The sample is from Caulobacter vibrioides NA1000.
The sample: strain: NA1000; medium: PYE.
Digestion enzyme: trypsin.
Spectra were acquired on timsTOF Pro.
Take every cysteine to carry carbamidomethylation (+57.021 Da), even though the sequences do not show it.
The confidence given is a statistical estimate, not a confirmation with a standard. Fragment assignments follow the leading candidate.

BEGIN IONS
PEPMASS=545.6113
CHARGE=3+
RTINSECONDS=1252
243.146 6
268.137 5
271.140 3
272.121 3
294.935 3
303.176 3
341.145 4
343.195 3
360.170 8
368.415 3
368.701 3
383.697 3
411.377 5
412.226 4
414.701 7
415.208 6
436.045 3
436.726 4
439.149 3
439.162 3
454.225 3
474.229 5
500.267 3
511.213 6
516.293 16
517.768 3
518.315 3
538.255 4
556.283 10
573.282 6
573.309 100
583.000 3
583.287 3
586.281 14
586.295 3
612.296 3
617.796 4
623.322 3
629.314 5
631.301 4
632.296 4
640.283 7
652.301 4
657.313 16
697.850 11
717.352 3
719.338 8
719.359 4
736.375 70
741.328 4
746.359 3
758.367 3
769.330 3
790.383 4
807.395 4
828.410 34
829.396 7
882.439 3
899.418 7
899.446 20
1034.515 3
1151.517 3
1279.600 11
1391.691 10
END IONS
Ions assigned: 303.176 is y2 +QR | 516.293 is y4 +NV | 573.309 is y5 +G | 736.375 is y6 +Y | 1151.517 is y10 | 1279.600 is y11 +K | 828.410 is b7 | 414.701 is b7 2+ | 899.446 is b8 +A | 556.283 is y5-NH3 | 719.338 is y6-NH3 | 360.170 is y6-NH3 2+ | 790.383 is y7-NH3 | 631.301 is y11-H2O 2+ | 271.140 is int. GNV
Proposed peptides:
  LEIKDNDAYGNVQR, probability 0.99
Modifications: none
Theoretical neutral mass: 1633.8060 Da
Precursor mass error: +3.7 ppm
Matched intensity: 57%
Backbone bonds with an ion: 7 of 13
From protein: Zinc metalloprotease (CCNA_03619, A0A0H3CCN8)
Residues whose order the peaks leave open: L1-I3, D5-D7, N11-V12, Q13-R14